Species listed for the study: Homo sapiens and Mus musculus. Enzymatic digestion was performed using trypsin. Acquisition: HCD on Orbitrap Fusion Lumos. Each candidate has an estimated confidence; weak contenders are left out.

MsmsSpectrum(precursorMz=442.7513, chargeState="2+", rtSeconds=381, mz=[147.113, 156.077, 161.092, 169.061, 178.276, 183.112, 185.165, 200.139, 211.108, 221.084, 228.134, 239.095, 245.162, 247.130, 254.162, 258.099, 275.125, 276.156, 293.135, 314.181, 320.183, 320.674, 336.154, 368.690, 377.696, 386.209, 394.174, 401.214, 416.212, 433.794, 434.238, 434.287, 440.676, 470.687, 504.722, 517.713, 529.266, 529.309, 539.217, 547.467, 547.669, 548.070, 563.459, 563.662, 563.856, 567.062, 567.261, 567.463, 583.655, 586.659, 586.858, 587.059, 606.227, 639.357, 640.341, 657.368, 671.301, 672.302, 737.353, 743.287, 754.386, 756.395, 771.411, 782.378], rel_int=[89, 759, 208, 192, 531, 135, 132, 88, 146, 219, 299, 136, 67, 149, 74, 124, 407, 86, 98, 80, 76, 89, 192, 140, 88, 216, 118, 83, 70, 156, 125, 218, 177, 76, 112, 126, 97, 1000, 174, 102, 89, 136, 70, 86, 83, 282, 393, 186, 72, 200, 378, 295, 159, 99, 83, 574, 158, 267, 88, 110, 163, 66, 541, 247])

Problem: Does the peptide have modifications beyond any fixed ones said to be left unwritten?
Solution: Modifications to report: none.

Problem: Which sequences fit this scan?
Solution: LNQPREK - high

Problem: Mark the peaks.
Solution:
y(1) 147.11
a(2) 200.14
b(2)-17 211.11
b(2) 228.13
y(2) 276.16
y(5)-18(2+) 320.18
y(5)-17(2+) 320.67
y(6)-17(2+) 377.70
y(6)(2+) 386.21
precursor-17(2+) 434.24
y(4) 529.31
y(5)-18 639.36
y(5)-17 640.34
y(5) 657.37
y(6)-17 754.39
y(6) 771.41

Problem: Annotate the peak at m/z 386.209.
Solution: The signal at m/z 386.209 is annotated y(6)(2+): the last 6 residues (NQPREK), charge 2+.